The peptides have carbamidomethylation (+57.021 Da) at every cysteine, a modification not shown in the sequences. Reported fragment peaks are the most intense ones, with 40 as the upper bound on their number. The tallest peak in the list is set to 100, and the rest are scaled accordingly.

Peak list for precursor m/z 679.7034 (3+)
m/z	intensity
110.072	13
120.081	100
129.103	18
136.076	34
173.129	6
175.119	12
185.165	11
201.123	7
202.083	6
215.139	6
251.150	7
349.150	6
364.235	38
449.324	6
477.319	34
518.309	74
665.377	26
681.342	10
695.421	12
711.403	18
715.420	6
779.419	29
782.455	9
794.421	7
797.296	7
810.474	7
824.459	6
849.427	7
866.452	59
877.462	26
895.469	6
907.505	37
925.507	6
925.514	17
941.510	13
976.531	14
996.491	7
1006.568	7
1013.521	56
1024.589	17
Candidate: LIHIPSYTVFSNFPVFR
How sure: 99%
Other candidates: nothing close
Modifications: none; Chemical formula: C100H145N23O23; Precursor mass error: +0.0 ppm; Matched intensity: 78%; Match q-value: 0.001; Protein match: U3 small nucleolar RNA-associated protein 18 homolog (UTP18, A0A8V1AGS5); Organism: Gallus gallus; Observed mass: 2036.088 Da; Order taken from the database: L1-H3, P5-Y7, P14-F16
Fragment assignments:
110.072	13	imm(H)
120.081	100	imm(F)
129.103	18	unassigned
136.076	34	imm(Y)
173.129	6	int. TV-CO
175.119	12	y1
185.165	11	unassigned
201.123	7	int. TV
202.083	6	int. SN
215.139	6	unassigned
251.150	7	int. IH
349.150	6	int. FSN
364.235	38	b3
449.324	6	a4
477.319	34	b4
518.309	74	y4
665.377	26	y5
681.342	10	unassigned
695.421	12	unassigned
711.403	18	unassigned
715.420	6	unassigned
779.419	29	y6
782.455	9	unassigned
794.421	7	unassigned
797.296	7	unassigned
810.474	7	unassigned
824.459	6	b7
849.427	7	y7-NH3
866.452	59	y7
877.462	26	unassigned
895.469	6	unassigned
907.505	37	b8-H2O
925.507	6	unassigned
925.514	17	b8
941.510	13	unassigned
976.531	14	unassigned
996.491	7	y8-NH3
1006.568	7	b9-H2O
1013.521	56	y8
1024.589	17	b9

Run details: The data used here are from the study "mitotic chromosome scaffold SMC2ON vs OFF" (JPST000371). This sample is of Gallus gallus origin. The study compares the protein composition of mitotic chromosome scaffolds from chicken cells with the condensin subunit SMC2 switched on or off. It uses SILAC labelling so that both conditions are mixed and quantified within the same runs. Experimental condition: material: mitotic chromosome scaffold; silac mix: SMC2 on versus SMC2 off. The digesting enzyme was trypsin. The instrument was LTQ Orbitrap Velos.